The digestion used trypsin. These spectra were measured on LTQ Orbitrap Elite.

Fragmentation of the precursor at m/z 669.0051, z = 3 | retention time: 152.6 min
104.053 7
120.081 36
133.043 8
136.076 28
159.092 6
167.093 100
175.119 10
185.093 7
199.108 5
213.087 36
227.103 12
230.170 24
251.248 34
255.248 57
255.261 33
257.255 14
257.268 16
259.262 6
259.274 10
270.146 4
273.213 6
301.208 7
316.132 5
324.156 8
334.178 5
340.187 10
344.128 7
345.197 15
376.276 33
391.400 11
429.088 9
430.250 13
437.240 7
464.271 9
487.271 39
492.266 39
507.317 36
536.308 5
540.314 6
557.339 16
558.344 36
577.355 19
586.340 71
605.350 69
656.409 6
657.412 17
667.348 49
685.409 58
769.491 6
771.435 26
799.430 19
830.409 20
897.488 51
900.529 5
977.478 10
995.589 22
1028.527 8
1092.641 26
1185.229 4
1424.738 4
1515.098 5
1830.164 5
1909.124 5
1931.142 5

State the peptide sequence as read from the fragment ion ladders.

Precursor m/z = 669.0051, charge = 3+, neutral mass = 2003.993 Da.

Beginning at water plus a proton (19.018), read the y ions from the C-terminus:
y1 376.276: +357.258 = K(+229.16)
y2 507.317: +131.041 = M
y3 667.348: +160.031 = C(+57.02)
y4 830.409: +163.061 = Y
y5 977.478: +147.069 = F
Intact peptide (MH+) less the final y ion: 1027.52 = unidentified residues

b series, read from the N-terminus, starting from a proton (1.007):
b1 301.208: +300.201 = A with the terminal +229.16
b2 430.250: +129.042 = E
b3 487.271: +57.021 = G
b4 586.340: +99.069 = V
b5 685.409: +99.069 = V
b7 897.488: +212.079 = tentatively D + P, order unknown
b8 1028.527: +131.039 = M

Combined: [TMT6plex]-AEGVV[212.079 Da]MFYC[Carbamidomethyl]MK[TMT6plex]. These steps give only the mass of each gap.

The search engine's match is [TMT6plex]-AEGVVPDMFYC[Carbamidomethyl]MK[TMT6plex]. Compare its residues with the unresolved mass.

212.079 = PD (calculated 212.080)
Total: 2003.992 Da calculated, 2003.993 Da from the precursor.

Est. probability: 99%
Peak annotations:
376.28 y1
507.32 y2
667.35 y3
334.18 y3^2
830.41 y4
977.48 y5
301.21 b1
430.25 b2
487.27 b3
586.34 b4
685.41 b5
897.49 b7
1028.53 b8
273.21 a1
558.34 a4
657.41 a5
344.13 int PDM
104.05 immonium M
120.08 immonium F
133.04 immonium C(cam)
136.08 immonium Y
230.17 cleaved tag